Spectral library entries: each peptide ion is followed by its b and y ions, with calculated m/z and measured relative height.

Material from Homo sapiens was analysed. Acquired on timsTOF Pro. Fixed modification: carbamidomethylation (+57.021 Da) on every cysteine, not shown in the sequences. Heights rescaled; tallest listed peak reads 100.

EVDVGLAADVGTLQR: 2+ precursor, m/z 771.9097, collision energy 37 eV
229.118[9] <b_2+>
303.178[4] <y_2+>
344.145[31] <b_3+>
416.262[6] <y_3+>
443.214[10] <b_4+>
500.235[25] <b_5+>
517.309[13] <y_4+>
574.331[42] <y_5+>
613.319[36] <b_6+>
673.399[25] <y_6+>
684.356[24] <b_7+>
755.393[7] <b_8+>
788.426[38] <y_7+>
859.463[55] <y_8+>
870.420[6] <b_9+>
930.500[100] <y_9+>
969.489[7] <b_10+>
1026.510[5] <b_11+>
1043.584[14] <y_10+>
1100.606[84] <y_11+>
1127.558[6] <b_12+>
1199.674[14] <y_12+>
1240.642[3] <b_13+>
1314.701[16] <y_13+>
1413.770[6] <y_14+>

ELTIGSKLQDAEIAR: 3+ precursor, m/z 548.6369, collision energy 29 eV
488.283[51] <y_4+>
522.296[64] <y_9++>
559.320[100] <y_5+>
565.812[94] <y_10++>
594.323[94] <y_11++>
650.865[71] <y_12++>
674.347[73] <y_6+>
699.877[95] <b_13++>
701.388[56] <y_13++>
729.414[38] <b_7+>
802.405[74] <y_7+>
915.489[80] <y_8+>
1043.584[25] <y_9+>
1130.616[50] <y_10+>
1187.638[43] <y_11+>

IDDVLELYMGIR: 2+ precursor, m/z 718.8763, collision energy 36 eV
229.118[69] <b_2+>
344.145[100] <b_3+>
345.224[82] <y_3+>
443.214[50] <b_4+>
556.298[50] <b_5+>
639.328[53] <y_5+>
685.340[63] <b_6+>
752.412[48] <y_6+>
881.455[100] <y_7+>
994.539[61] <y_8+>
1093.607[19] <y_9+>
1208.634[43] <y_10+>
1323.661[41] <y_11+>

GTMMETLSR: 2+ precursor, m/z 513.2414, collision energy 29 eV
262.151[33] <y_2+>
290.117[31] <b_3+>
375.235[22] <y_3+>
476.283[100] <y_4+>
605.325[34] <y_5+>
736.366[96] <y_6+>
851.364[17] <b_8+>
867.406[51] <y_7+>

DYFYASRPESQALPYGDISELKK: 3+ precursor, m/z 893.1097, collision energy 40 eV
426.166[66] <b_3+>
575.311[74] <y_10++>
604.366[41] <y_5+>
672.796[100] <b_11++>
708.315[43] <b_12++>
764.857[55] <b_13++>
813.383[32] <b_14++>
832.477[40] <y_7+>
889.499[29] <y_8+>
894.915[20] <b_15++>
1009.531[37] <y_18++>
1045.050[32] <y_19++>
1052.562[29] <y_9+>
1149.615[94] <y_10+>
1200.116[60] <y_21++>
1415.623[20] <b_12+>
1528.707[34] <b_13+>

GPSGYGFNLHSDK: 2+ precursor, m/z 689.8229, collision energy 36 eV
242.114[96] <b_3+>
299.135[99] <b_4+>
486.231[87] <y_4+>
599.315[48] <y_5+>
666.288[61] <b_7+>
713.358[82] <y_6+>
780.331[100] <b_8+>
917.448[70] <y_8+>
1080.511[38] <y_9+>
1117.506[65] <b_11+>
1137.532[67] <y_10+>
1224.564[48] <y_11+>

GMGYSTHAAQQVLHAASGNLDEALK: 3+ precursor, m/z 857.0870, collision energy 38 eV
430.230[56] <y_8++>
460.277[80] <y_4+>
496.186[54] <b_5+>
597.234[77] <b_6+>
613.312[35] <y_12++>
688.388[63] <y_6+>
719.388[66] <y_14++>
734.293[32] <b_7+>
741.351[37] <b_14++>
776.870[68] <b_15++>
805.330[46] <b_8+>
855.904[84] <b_17++>
859.452[63] <y_8+>
941.437[52] <b_19++>
946.484[100] <y_9+>
997.979[53] <b_20++>
1017.521[30] <y_10+>
1081.053[51] <y_21++>
1088.558[52] <y_11+>
1132.484[19] <b_11+>
1191.096[43] <y_23++>
1225.617[63] <y_12+>
1231.552[45] <b_12+>
1344.636[43] <b_13+>

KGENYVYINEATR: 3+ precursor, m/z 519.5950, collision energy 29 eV
347.204[23] <y_3+>
429.209[56] <b_4+>
476.246[39] <y_4+>
483.256[29] <y_8++>
590.289[85] <y_5+>
592.273[54] <b_5+>
686.331[39] <y_11++>
691.341[29] <b_6+>
703.373[100] <y_6+>
714.841[58] <y_12++>
854.404[54] <b_7+>
866.437[19] <y_7+>

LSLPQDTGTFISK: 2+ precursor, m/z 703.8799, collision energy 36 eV
652.366[39] <y_6+>
868.441[47] <y_8+>
996.500[15] <y_9+>
1093.552[48] <y_10+>
1293.668[100] <y_12+>

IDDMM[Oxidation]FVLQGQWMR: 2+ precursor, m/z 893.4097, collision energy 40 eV
306.159[61] <y_2+>
344.145[67] <b_3+>
475.186[69] <b_4+>
492.239[50] <y_3+>
620.297[40] <y_4+>
622.221[34] <b_5+>
677.319[100] <y_5+>
769.290[38] <b_6+>
805.377[40] <y_6+>
868.358[59] <b_7+>
918.461[39] <y_7+>
981.442[24] <b_8+>
1017.530[24] <y_8+>
1164.598[32] <y_9+>
1311.634[19] <y_10+>